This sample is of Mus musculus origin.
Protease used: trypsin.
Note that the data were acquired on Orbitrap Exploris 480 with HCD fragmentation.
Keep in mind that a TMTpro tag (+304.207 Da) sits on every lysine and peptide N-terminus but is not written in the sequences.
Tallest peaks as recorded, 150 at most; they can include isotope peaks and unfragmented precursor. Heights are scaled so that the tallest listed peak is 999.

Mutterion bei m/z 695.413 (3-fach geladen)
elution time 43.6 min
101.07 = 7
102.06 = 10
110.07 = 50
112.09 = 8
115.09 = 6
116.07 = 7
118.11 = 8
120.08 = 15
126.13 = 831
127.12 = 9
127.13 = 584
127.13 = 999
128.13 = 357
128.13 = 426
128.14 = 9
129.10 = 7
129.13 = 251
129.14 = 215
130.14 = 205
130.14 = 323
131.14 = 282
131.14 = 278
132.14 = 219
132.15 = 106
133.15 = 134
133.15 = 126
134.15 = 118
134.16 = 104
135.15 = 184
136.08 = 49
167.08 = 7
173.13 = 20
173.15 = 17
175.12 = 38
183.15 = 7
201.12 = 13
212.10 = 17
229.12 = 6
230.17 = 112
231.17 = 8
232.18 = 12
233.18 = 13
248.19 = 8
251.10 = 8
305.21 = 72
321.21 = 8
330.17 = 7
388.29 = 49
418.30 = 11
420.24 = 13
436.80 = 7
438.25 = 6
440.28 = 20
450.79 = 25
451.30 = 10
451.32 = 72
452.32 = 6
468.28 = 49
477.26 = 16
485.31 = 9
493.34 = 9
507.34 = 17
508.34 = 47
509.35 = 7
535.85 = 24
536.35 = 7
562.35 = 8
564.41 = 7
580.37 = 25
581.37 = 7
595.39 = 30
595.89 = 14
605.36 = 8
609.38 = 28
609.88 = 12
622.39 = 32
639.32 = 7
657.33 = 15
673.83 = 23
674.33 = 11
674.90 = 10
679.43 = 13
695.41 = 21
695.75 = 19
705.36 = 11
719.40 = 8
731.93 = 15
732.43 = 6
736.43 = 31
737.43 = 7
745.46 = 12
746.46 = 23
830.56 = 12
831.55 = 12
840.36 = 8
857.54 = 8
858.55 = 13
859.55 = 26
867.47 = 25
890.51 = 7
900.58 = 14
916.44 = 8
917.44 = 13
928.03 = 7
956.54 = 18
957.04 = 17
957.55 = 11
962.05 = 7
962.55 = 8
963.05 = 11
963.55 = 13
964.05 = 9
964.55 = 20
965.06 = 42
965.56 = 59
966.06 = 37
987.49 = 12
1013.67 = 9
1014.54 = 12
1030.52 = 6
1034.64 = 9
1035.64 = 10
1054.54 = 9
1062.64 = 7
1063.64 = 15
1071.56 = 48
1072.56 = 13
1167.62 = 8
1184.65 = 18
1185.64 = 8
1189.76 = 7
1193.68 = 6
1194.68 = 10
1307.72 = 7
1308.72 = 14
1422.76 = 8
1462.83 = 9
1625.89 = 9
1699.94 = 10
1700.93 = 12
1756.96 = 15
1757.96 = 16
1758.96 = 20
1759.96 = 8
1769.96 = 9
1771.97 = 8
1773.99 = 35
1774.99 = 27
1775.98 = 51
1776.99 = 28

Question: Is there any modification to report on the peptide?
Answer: No, nothing to report.

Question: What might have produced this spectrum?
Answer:
#1 YKIGFMNNGK: 0.99

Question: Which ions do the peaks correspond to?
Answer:
immonium F 120.08
tag reporter 126.13
tag reporter 127.12
tag reporter 127.13
tag reporter 127.13
tag reporter 128.13
tag reporter 128.13
tag reporter 128.14
tag reporter 129.13
tag reporter 129.14
tag reporter 130.14
tag reporter 130.14
tag reporter 131.14
tag reporter 131.14
tag reporter 132.14
tag reporter 132.15
tag reporter 133.15
tag reporter 133.15
tag reporter 134.15
tag reporter 134.16
tag reporter 135.15
immonium Y 136.08
intact tag 305.21
a1 440.28
b2++ 450.79
b2++ isotope 451.30
y1 451.32
y1 isotope 452.32
b1 468.28
b3++ 507.34
y2 508.34
y2 isotope 509.35
b4++ 535.85
b4++ isotope 536.35
y3-NH3 605.36
b5++ 609.38
b5++ isotope 609.88
y3 622.39
b6++ 674.90
prec+++ 695.41
prec+++ isotope 695.75
y4-NH3 719.40
b7++ 731.93
b7++ isotope 732.43
y4 736.43
y4 isotope 737.43
y5 867.47
b2 900.58
b3 1013.67
y6 1014.54
y7-NH3 1054.54
y7 1071.56
y7 isotope 1072.56
y8-NH3 1167.62
y8 1184.65
y8 isotope 1185.64

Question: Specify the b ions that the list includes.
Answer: b1, b2, b3, b4, b5, b6 and b7.

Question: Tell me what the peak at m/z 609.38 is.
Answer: m/z 609.38 = b5++; the first 5 residues (YKIGF), charge 2+.

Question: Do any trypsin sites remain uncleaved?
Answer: The peptide has 1, after K2.